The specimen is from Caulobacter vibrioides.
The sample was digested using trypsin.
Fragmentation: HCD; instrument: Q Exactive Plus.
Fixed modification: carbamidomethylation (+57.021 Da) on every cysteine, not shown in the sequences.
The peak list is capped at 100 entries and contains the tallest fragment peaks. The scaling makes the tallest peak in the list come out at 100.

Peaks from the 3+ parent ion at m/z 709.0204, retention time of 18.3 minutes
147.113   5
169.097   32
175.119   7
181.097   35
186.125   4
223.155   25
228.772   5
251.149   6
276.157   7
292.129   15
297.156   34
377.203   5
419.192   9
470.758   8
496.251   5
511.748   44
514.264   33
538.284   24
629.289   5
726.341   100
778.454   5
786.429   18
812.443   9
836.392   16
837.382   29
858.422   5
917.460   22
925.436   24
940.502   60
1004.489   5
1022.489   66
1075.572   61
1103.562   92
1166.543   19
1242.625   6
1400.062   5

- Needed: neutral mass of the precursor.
  In daltons, 2124.039, from (m/z − 1.00728) × 3.

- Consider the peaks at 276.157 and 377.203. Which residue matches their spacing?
  The residue mass of threonine (T) is 101.048, which matches the gap of 101.046.

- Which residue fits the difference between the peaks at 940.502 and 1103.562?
  The difference is 163.060, which corresponds to tyrosine (Y), residue mass 163.063.

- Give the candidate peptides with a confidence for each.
  YQGIRPAPGYPAQPDHTEK
Conf.: 0.99

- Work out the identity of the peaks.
  726.341 y6, 1103.562 b10, 1022.489 y9, 1075.572 a10, 940.502 b9, 511.748 y9++, 297.156 internal-PAQ, 514.264 y4, 169.097 internal-PA, 837.382 y7-NH3, 925.436 y8, 917.460 y17++, 786.429 b7, 836.392 y7-H2O, 292.129 b2, 419.192 y7-NH3++, 470.758 b9++, 276.157 y2, 147.113 y1, 1004.489 y9-H2O, 377.203 y3, 496.251 y4-H2O, 629.289 y5

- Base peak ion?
  m/z 726.341 = y6; the last 6 residues (PDHTEK), charge 1+.